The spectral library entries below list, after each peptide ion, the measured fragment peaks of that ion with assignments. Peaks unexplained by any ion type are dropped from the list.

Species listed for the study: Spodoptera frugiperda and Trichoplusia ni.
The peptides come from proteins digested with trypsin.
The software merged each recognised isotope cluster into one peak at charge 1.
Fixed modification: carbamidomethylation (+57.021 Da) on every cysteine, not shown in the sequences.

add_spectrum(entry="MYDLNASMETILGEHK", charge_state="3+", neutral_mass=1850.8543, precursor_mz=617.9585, mz=[110.072, 129.102, 130.086, 136.076, 147.113, 266.161, 267.116, 284.172, 295.111, 324.130, 343.162, 410.138, 414.200, 437.214, 452.223, 470.236, 565.310, 583.321, 696.403, 926.497, 1057.534, 1144.566, 1215.607, 1329.641], y=[22, 9, 5, 39, 9, 24, 100, 41, 11, 9, 16, 22, 9, 8, 6, 38, 7, 39, 15, 19, 17, 25, 11, 5], ion=["imm H", "y1-H2O+", "y1-NH3+", "imm Y", "y1+", "y2-H2O+", "a2+", "y2+", "b2+", "internal GEH", "internal DLN", "b3+", "internal DLNA", "internal LGEH", "y4-H2O+", "y4+", "y5-H2O+", "y5+", "y6+", "y8+", "y9+", "y10+", "y11+", "y12+"])
How sure: near certain, 99%